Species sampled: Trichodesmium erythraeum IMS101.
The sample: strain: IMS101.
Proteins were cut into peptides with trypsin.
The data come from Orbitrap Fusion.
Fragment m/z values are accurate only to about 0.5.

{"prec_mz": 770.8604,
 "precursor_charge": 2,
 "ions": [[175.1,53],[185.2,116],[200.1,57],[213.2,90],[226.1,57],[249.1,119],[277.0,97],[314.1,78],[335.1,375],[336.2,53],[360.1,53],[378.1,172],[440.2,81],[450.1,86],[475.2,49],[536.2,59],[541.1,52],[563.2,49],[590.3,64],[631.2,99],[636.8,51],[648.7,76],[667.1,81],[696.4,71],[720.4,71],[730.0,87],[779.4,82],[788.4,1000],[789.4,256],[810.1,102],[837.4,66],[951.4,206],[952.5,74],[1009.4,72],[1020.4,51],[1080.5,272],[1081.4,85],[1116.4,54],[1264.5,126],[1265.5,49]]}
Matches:
  VITM[Oxidation]EYPQLDC[Carbamidomethyl]R | 99%
Monoisotopic mass: 1539.7062 Da
Precursor mass error: +0.1 ppm
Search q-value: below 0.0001
From protein: Beta-ketoacyl synthase (Tery_3821, Q10Y09)
Residues whose order the peaks leave open: V1-I2, P7-Q8
Fragment matches: 175.1 y1, 185.2 a2, 213.2 b2, 314.1 b3, 335.1 y2, 450.1 y3, 563.2 y4, 590.3 b5, 788.4 y6, 789.4 y6 M+1, 951.4 y7, 952.5 y7 M+1, 1080.5 y8, 1081.4 y8 M+1